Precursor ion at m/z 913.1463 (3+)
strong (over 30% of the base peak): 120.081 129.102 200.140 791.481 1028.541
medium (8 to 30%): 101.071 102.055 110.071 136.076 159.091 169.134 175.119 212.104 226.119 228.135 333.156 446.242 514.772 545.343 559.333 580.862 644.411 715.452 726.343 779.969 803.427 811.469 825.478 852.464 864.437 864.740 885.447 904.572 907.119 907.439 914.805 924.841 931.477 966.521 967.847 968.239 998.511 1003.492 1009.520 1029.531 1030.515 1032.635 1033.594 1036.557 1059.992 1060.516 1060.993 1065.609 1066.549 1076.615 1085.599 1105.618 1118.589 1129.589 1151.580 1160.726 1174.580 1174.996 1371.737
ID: FGQLLPIWEEAPNLTPQDTEVLAR
Confidence: 90%
PTMs: none; Elemental formula: C125H193N31O38; Explained intensity: 25%; From protein: Twitching motility protein (Amuc_0165, B2ULW5); Location: 37-60; Protein's organism: Akkermansia muciniphila; Measured neutral mass: 2736.417 Da; Order not shown by the fragments: F1-Q3, P6-L14, D18-A23
What each peak is: 101.071 imm. Q, 102.055 imm. E, 120.081 imm. F, 159.091 imm. W, 175.119 y1, 333.156 b3, 446.242 b4, 514.772 y9++, 559.333 b5, 726.343 internal-PIWEEA, 803.427 y7, 931.477 y8, 1028.541 y9, 1129.589 y10

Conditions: The sample comes from Akkermansia muciniphila ATCC BAA-835. Sample details: strain: MucT (ATCC BAA-835); material: cells; medium: basal medium; treatment: vehicle control; time: 21 h. The protease here was trypsin. The instrument was Orbitrap Exploris 480, and the fragmentation method was HCD.